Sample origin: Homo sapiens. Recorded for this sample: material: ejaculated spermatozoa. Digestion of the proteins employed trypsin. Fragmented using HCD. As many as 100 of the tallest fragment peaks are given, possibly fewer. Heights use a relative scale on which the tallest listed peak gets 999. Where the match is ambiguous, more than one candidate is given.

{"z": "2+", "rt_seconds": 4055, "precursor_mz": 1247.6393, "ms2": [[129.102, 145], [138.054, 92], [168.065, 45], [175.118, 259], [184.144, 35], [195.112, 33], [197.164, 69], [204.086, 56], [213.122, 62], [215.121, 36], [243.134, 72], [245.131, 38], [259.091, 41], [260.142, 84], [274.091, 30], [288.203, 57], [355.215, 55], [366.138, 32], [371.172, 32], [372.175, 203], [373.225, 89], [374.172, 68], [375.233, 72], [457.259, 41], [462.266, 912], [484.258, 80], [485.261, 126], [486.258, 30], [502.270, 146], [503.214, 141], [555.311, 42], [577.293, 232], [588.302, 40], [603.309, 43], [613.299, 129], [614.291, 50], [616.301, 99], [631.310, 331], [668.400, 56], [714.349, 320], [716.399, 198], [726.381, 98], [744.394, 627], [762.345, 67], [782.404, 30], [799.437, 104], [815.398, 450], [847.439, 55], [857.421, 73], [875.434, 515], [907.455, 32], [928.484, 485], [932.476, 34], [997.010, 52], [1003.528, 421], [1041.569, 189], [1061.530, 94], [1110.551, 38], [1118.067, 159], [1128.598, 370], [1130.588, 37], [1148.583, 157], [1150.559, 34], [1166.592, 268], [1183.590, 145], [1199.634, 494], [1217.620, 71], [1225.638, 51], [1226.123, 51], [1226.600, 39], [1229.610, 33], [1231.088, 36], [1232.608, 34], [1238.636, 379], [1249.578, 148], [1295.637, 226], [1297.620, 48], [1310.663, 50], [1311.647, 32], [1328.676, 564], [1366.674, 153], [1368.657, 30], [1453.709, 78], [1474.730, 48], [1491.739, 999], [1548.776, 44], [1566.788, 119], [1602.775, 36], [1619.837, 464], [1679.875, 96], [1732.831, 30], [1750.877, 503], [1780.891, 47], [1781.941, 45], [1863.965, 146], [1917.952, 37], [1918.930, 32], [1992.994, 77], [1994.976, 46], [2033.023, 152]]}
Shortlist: {"KMLEEIMKYEASILTHDSSIR": 0.99}
Modifications: none | Elemental formula: C108H180N28O35S2 | Error: +1.3 ppm | Backbone bonds with an ion: 20 of 20 | Source protein: Fibrinogen gamma chain (FGG, P02679) | Protein positions: 114-134 | Precursor neutral mass: 2493.264 Da | Order not shown by the fragments: none
Peak identities:
| m/z | ion |
|---|---|
| 175.118 | y1 |
| 243.134 | LE internal |
| 245.131 | ML internal |
| 259.091 | EE internal |
| 260.142 | b2 |
| 288.203 | y2 |
| 355.215 | b3-H2O |
| 372.175 | LEE internal |
| 373.225 | b3 |
| 374.172 | MLE internal |
| 375.233 | y3 |
| 462.266 | y4 |
| 484.258 | b4-H2O |
| 485.261 | LEEI internal |
| 502.270 | b4 |
| 503.214 | MLEE internal |
| 577.293 | y5 |
| 613.299 | b5-H2O |
| 614.291 | b5-NH3 |
| 631.310 | b5 |
| 714.349 | y6 |
| 716.399 | a6 |
| 726.381 | b6-H2O |
| 744.394 | b6 |
| 815.398 | y7 |
| 847.439 | a7 |
| 857.421 | b7-H2O |
| 875.434 | b7 |
| 928.484 | y8 |
| 932.476 | y16++ |
| 997.010 | y17++ |
| 1003.528 | b8 |
| 1041.569 | y9 |
| 1061.530 | y18++ |
| 1118.067 | y19++ |
| 1128.598 | y10 |
| 1148.583 | b9-H2O |
| 1166.592 | b9 |
| 1183.590 | y20++ |
| 1199.634 | y11 |
| 1238.636 | p-H2O++ |
| 1295.637 | b10 |
| 1310.663 | y12-H2O |
| 1311.647 | y12-NH3 |
| 1328.676 | y12 |
| 1366.674 | b11 |
| 1453.709 | b12 |
| 1474.730 | y13-NH3 |
| 1491.739 | y13 |
| 1548.776 | b13-H2O |
| 1566.788 | b13 |
| 1619.837 | y14 |
| 1679.875 | b14 |
| 1750.877 | y15 |
| 1863.965 | y16 |
| 1992.994 | y17 |
| 2033.023 | b17 |